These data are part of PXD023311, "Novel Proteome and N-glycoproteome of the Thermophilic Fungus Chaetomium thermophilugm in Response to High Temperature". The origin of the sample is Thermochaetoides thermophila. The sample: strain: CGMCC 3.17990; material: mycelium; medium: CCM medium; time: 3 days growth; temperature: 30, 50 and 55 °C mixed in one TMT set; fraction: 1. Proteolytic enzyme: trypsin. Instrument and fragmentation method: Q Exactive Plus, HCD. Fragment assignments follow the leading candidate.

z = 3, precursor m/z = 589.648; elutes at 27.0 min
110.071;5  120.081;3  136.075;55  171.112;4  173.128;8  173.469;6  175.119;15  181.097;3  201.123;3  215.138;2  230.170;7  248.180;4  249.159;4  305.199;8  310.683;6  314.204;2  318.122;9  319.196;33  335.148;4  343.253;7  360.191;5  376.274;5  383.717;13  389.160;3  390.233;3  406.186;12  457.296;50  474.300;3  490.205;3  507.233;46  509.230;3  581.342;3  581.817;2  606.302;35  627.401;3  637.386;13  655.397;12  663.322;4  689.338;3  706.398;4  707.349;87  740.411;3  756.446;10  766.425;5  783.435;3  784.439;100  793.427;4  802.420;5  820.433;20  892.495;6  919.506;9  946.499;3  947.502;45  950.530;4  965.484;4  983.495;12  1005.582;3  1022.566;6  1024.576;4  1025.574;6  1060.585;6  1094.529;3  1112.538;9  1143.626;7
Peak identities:
- 175.119: y1 +R
- 335.148: y2 +C(cam)
- 406.186: y3 +A
- 507.233: y4 +T
- 606.302: y5 +V
- 707.349: y6 +T
- 820.433: y7 +L
- 983.495: y8 +Y
- 1112.538: y9 +E
- 343.253: b1 +(tmt)-L
- 457.296: b2 +N
- 655.397: b4 +PT
- 784.439: b5 +E
- 947.502: b6 +Y
- 1060.585: b7 +L
- 318.122: y2-NH3
- 389.160: y3-NH3
- 490.205: y4-NH3
- 689.338: y6-H2O
- 802.420: y7-H2O
- 965.484: y8-H2O
- 1094.529: y9-H2O
- 637.386: b4-H2O
- 766.425: b5-H2O
- 1143.626: b8-H2O
- 627.401: a4
- 756.446: a5
- 919.506: a6
- 173.128: internal TV-CO
- 201.123: internal TV
- 215.138: internal LT
- 136.075: imm Y
- 230.170: cleaved tag
Proposed peptides:
1) (tmt)-LNPTEYLTVTAC(cam)R, probability 99%
Modifications: a TMT 6/10/11-plex tag on the N-terminus and carbamidomethylation on C12
Calculated monoisotopic mass: 1765.9236 Da
Matched intensity: 79%
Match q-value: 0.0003
Protein match: Uncharacterized protein (CTHT_0034160, G0S647)
Residues the ladder does not order: P3-T4